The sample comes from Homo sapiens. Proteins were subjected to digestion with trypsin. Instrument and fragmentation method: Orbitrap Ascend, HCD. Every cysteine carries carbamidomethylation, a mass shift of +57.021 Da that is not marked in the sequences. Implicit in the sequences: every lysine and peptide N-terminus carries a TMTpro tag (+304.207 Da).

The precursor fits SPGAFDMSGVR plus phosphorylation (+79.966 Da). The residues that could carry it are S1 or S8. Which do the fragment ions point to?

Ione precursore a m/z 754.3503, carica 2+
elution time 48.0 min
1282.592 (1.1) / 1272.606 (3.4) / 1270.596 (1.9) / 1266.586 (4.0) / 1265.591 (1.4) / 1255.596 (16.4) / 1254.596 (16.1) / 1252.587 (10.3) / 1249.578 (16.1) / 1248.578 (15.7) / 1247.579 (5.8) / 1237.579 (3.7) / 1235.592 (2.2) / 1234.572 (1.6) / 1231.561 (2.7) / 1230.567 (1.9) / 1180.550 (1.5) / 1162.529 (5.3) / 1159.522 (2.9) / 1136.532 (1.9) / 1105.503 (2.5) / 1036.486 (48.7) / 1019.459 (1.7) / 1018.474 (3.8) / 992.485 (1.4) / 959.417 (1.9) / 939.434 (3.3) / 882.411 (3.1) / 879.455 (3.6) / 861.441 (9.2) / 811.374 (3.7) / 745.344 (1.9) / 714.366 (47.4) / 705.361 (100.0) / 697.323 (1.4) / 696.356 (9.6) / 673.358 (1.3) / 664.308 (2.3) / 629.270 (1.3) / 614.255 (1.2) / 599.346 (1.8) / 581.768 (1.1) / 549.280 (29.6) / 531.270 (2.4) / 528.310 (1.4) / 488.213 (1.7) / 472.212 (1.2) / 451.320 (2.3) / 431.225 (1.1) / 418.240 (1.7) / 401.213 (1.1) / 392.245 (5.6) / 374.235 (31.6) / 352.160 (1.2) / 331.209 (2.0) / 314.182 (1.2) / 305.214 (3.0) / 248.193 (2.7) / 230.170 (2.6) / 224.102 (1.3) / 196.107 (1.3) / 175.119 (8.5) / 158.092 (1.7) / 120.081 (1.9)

The site is S1, that is, S(ph)PGAFDMSGVR. Take y5 at 549.280, y7 at 811.374 and y10 at 1036.486: this evidence fits S1 and not S8.

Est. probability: 99%
Peak assignments: 705.361 -> parent-H3PO4++; 1036.486 -> y10; 549.280 -> y5; 861.441 -> b6-H3PO4; 175.119 -> y1; 1018.474 -> y10-H2O; 811.374 -> y7; 939.434 -> y9; 882.411 -> y8; 305.214 -> whole tag; 531.270 -> y5-H2O; 664.308 -> y6; 1235.592 -> b10-H3PO4; 331.209 -> y3; 1136.532 -> b9-H3PO4; 120.081 -> imm(F); 959.417 -> b6; 745.344 -> parent-H2O++; 599.346 -> b4-H3PO4; 1019.459 -> y10-NH3; 488.213 -> int PGAFD; 418.240 -> y4; 158.092 -> y1-NH3; 528.310 -> b3-H3PO4; 992.485 -> b7-H3PO4; 697.323 -> b4; 314.182 -> y3-NH3; 472.212 -> b1; 401.213 -> y4-NH3